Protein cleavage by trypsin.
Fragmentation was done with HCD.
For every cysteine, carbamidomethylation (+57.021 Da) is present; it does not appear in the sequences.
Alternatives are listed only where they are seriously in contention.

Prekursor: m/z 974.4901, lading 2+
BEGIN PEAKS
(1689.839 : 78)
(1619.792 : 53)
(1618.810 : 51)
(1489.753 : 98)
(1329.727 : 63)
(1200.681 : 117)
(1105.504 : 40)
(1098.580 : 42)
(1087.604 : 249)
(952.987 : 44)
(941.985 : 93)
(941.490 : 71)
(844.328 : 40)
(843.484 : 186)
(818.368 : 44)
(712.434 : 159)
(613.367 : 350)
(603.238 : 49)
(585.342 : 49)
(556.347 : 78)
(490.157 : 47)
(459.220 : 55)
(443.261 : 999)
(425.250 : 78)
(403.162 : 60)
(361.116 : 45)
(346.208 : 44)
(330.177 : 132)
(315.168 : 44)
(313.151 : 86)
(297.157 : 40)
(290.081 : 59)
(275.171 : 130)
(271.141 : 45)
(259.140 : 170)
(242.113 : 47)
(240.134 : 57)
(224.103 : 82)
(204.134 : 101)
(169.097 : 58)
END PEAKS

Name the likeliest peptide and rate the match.
[+43.0058]-SKAECEILMMVGLPAAGK
How sure: very strong, 99%
Runners-up: -

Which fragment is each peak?
169.097 = int PA, 204.134 = y2, 240.134 = int PAA, 242.113 = b2-NH3, 259.140 = b2, 275.171 = y3, 290.081 = int EC, 297.157 = int PAAG, 313.151 = b3-NH3, 330.177 = b3, 346.208 = y4, 361.116 = int AEC, 403.162 = int CEI, 443.261 = y5, 459.220 = b4, 490.157 = int AECE, 556.347 = y6, 613.367 = y7, 712.434 = y8, 843.484 = y9, 1087.604 = y11, 1105.504 = b9, 1200.681 = y12, 1329.727 = y13, 1489.753 = y14, 1618.810 = y15, 1689.839 = y16

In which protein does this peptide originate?
Heterogeneous nuclear ribonucleoprotein U-like protein 1 (HNRNPUL1, Q9BUJ2), residues 417 to 434.